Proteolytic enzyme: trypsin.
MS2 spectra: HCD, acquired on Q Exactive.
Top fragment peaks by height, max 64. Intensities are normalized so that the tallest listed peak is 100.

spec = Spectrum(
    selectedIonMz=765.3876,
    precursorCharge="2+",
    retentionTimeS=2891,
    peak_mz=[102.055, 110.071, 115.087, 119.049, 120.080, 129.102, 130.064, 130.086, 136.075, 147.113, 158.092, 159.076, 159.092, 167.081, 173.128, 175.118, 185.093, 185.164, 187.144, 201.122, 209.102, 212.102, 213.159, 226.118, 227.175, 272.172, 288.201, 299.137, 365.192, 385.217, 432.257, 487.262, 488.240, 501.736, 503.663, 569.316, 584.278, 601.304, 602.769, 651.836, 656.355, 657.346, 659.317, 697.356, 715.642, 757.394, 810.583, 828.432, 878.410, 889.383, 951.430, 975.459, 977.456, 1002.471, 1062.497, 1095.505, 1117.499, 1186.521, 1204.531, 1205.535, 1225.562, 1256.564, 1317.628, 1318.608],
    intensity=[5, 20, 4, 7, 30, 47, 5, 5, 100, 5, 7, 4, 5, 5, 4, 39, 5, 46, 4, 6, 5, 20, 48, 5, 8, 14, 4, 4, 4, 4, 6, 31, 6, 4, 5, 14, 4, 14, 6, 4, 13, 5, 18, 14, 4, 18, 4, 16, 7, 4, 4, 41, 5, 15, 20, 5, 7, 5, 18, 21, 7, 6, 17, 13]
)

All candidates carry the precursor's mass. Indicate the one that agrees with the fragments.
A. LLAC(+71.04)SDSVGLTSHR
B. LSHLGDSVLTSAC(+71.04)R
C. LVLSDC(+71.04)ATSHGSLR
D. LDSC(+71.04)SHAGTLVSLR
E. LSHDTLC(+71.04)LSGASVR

Best fit: C
Ion types: b and y; matched: 3 for A, 2 for B, 15 for C, 2 for D and 3 for E.

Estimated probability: 90%
What each peak is: y1 (175.118) | y2 (288.201) | y4 (432.257) | y5 (569.316) | y6 (656.355) | y7 (757.394) | y8 (828.432) | y9 (1002.471) | y9++ (501.736) | y10 (1117.499) | y11 (1204.531) | y11++ (602.769) | y12 (1317.628) | y12++ (659.317) | b2 (213.159) | y1-NH3 (158.092) | y11-H2O (1186.521) | a2 (185.164) | imm. H (110.071) | y11 iso1 (1205.535)